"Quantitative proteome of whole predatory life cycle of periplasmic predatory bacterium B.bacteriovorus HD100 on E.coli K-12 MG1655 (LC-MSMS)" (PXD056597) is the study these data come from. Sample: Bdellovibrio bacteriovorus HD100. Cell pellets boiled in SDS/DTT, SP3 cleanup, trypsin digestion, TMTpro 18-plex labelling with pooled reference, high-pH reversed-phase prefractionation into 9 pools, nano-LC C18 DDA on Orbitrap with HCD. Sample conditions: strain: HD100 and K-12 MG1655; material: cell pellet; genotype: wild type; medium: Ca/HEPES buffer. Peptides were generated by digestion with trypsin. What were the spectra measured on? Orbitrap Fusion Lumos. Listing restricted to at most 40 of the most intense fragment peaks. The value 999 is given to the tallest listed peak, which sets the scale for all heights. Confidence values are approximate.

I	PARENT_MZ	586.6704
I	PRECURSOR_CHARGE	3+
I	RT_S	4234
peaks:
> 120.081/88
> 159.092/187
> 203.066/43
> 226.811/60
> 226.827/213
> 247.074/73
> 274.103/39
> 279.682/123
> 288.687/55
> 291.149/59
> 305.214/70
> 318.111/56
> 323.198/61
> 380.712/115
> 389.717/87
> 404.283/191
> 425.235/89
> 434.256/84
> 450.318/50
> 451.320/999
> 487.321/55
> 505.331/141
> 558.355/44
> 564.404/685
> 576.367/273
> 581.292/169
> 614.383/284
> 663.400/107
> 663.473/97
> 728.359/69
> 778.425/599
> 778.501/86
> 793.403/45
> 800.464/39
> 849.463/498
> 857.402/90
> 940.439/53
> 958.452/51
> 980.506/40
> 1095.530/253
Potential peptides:
1. [+304.2071]-VTASDAMDVIK[+304.2071], 0.99
PTMs: a TMTpro tag on the N-terminus and a TMTpro tag on K11
Elemental formula: C64[13C]14H134N14[15N]4O24S
Calculated monoisotopic mass: 1756.9890 Da
Mass error: +0.2 ppm
Explained intensity: 68%
Backbone bonds with an ion: 10 of 10
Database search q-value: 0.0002
Source protein: 2-hydroxymuconic semialdehyde dehydrogenase (Bd0581, Q6MQ98)
Residues: 34-44
Taxon: Bdellovibrio bacteriovorus
Measured neutral mass: 1756.989 Da
Peak identities:
int(SD)	203.066
int(MD)	247.074
int(ASD)	274.103
whole tag	305.214
int(DAM)	318.111
b1	404.283
y1	451.320
b2-H2O	487.321
b2	505.331
b3-H2O	558.355
y2	564.404
b3	576.367
b4	663.400
y3	663.473
b5	778.425
y4	778.501
b6	849.463
b7	980.506
b8	1095.530
Probably mixed in: [+304.2071]-EM[+15.9949]FETWYK[+304.2071] (3+, m/z 586.64): b2 581.292, y2 614.383, b3 728.359, y3 800.464, b4 857.402, b5 958.452